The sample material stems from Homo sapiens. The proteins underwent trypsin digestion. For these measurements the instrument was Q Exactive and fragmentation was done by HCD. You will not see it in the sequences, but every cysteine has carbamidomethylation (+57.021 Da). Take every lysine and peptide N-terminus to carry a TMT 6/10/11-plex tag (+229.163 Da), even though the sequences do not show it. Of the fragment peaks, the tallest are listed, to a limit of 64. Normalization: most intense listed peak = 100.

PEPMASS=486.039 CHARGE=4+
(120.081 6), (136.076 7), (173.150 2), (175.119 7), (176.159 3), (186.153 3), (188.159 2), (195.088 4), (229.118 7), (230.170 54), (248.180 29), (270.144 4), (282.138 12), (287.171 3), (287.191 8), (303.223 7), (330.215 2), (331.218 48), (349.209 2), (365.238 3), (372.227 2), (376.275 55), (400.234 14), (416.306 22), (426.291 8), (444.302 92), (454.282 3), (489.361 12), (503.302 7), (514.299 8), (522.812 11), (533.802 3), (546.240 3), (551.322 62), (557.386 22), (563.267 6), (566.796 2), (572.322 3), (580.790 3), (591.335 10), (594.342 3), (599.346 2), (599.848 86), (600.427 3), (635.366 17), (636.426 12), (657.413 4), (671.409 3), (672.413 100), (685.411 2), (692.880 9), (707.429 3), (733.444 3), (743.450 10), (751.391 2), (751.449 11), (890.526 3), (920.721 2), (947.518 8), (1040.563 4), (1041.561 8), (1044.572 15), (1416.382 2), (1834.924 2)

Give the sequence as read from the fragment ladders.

The precursor appears at m/z 486.039 with charge 4+; its neutral mass is 1940.127 Da.

y ladder, read from the C-terminal end, beginning with water plus a proton (19.018):
y1 376.275: +357.257 = K(+229.16)
y2 489.361: +113.086 = L/I
y3 636.426: +147.065 = F
y4 751.449: +115.023 = D
The gap from the last y ion to the whole peptide (MH+) is 1189.69, which corresponds to a gap, not read here

The b ladder begins at 1.007 (a proton) and is read from the N-terminus:
b1 331.218: +330.211 = T with the terminal +229.16
b2 444.302: +113.084 = L/I
b3 557.386: +113.084 = L/I
b4 672.413: +115.027 = D
b5 743.450: +71.037 = A

Across the two ladders, b 743.450 to the complement of y 751.449: 447.24 = a gap, not read here

The steps fix TLLDA[447.24 Da]DFLK, where a mass stands for residues that they leave open. L stands for leucine or isoleucine, which have the same mass.

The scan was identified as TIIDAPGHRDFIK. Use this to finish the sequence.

The gap of 447.24 is PGHR, calculated 447.234.
Total: 1940.125 Da calculated, 1940.127 Da from the precursor.

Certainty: very high, 99%
Labelled peaks: 672.413 b4, 444.302 b2, 599.848 y8 2+, 551.322 y7 2+, 376.275 y1, 230.170 cleaved tag, 331.218 b1, 557.386 b3, 416.306 a2, 635.366 y9 2+, 400.234 y8 3+, 489.361 y2, 636.426 y3, 751.449 y4, 522.812 y6 2+, 591.335 y8-NH3 2+, 743.450 b5, 692.880 y10 2+, 514.299 y6-NH3 2+, 426.291 b2-H2O, 303.223 a1, 229.118 int. ID, 120.081 immonium F, 563.267 int. PGHRD, 195.088 int. GH, 890.526 y5-NH3, 454.282 y5 2+, 733.444 y4-H2O